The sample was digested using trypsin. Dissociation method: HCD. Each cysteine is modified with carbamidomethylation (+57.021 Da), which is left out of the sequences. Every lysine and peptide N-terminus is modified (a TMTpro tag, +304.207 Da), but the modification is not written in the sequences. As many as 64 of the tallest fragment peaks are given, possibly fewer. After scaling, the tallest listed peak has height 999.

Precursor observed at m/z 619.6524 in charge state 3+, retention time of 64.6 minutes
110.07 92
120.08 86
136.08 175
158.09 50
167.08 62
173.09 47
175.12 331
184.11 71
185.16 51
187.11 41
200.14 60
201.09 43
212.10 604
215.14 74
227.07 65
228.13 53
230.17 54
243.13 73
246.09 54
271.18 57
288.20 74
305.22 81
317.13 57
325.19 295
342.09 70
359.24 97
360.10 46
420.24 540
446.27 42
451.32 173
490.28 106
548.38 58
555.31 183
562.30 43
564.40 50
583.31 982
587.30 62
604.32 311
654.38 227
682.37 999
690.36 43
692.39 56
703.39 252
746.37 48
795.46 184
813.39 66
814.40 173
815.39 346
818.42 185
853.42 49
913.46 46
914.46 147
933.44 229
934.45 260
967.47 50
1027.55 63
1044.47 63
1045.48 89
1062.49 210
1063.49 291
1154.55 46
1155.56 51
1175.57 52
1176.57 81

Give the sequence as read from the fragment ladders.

The precursor at m/z 619.6524, charge 3+, has a neutral mass of 1855.935 Da.

y series, C-terminal end first, starting from the mass of water plus a proton (19.018):
y1 175.12: +156.10 = R
y2 288.20: +113.08 = L/I
y3 359.24: +71.04 = A
y4 490.28: +131.04 = M
y5 604.32: +114.04 = N
y6 703.39: +99.07 = V
y7 818.42: +115.03 = D
y8 933.44: +115.02 = D
y9 1062.49: +129.05 = E
y10 1175.57: +113.08 = L/I
Gap between the last y ion and the whole peptide (MH+): 681.37 = a gap that this step does not resolve

The b ions, taken from the N-terminus, build up from a proton (1.007):
b1 420.24: +419.23 = D with the terminal +304.21
b2 583.31: +163.07 = Y
b3 682.37: +99.06 = V
b4 795.46: +113.09 = L/I
b(n) 1154.55: +359.09 = a gap that this step does not resolve

Peptide matched to the spectrum: DYVIEDDVNMAIR, computed mass 1855.931 Da. The mass differences alone cannot distinguish L from I.

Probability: 0.99
Fragment annotation:
136.08  Imm-Y
158.09  y1-NH3+
175.12  y1+
215.14  int. IE-CO
243.13  int. IE
246.09  int. NM
271.18  y2-NH3+
288.20  y2+
305.22  whole tag
317.13  int. NMA
342.09  int. EDD-H2O
359.24  y3+
360.10  int. EDD
420.24  b1+
490.28  y4+
555.31  a2+
583.31  b2+
587.30  y5-NH3+
604.32  y5+
654.38  a3+
682.37  b3+
703.39  y6+
795.46  b4+
818.42  y7+
933.44  y8+
934.45  y8+ isotope
1044.47  y9-H2O+
1062.49  y9+
1154.55  b7+
1155.56  b7+ isotope
1175.57  y10+